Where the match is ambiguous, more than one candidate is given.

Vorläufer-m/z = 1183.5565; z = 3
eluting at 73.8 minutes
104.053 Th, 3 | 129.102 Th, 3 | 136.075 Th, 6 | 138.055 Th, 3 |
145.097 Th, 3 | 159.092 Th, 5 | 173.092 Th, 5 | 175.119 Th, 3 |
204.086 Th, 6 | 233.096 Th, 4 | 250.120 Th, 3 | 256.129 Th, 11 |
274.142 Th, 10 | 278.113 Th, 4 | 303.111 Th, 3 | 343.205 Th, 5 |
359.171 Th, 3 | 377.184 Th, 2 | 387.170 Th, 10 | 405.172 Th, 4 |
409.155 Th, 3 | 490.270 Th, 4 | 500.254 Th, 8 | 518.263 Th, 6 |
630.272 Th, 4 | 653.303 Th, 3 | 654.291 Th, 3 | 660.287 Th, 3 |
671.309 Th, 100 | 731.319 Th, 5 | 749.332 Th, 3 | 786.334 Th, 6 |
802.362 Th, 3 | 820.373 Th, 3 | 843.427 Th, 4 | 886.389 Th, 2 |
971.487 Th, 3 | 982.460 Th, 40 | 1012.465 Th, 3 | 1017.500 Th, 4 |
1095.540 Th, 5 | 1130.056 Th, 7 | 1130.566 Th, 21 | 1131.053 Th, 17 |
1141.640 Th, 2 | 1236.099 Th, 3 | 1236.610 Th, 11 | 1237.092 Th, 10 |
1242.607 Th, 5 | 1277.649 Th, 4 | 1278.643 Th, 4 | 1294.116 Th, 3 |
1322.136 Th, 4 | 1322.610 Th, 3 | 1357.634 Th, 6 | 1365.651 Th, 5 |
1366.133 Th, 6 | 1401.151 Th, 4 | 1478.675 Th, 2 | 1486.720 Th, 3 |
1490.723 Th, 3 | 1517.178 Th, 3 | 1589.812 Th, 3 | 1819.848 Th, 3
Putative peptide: TATMLC(cam)AASGNPDPEITWFKDFLPVDPSASN(-nh3)GR (unlikely, 35%)
Neutral mass: 3547.648 Da
Peak assignments:
y7: 671.31
y10: 982.46
b3-18: 256.13
b3: 274.14
b4-18: 387.17
b5-18: 500.25
y20^2: 1130.06
y8: 786.33
b5: 518.26
y13: 1357.63
y11: 1095.54
y12: 1242.61
b2: 173.09
imm. W: 159.09
b7-18: 731.32
int. TM: 233.10
a5: 490.27
a2: 145.10
y7-18: 653.30
y22^2: 1236.10
b6-18: 660.29
b7: 749.33
imm. M: 104.05
y1: 175.12
b8-18: 802.36
y7-17: 654.29
b8: 820.37
int. C(cam)AA: 303.11

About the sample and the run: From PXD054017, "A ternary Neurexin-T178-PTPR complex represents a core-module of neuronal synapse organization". The study's record names Mus musculus and Rattus norvegicus. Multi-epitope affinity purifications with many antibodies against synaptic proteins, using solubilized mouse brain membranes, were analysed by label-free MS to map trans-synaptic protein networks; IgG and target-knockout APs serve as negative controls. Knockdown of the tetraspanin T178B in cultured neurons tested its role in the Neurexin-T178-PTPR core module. Protease for the digest: trypsin.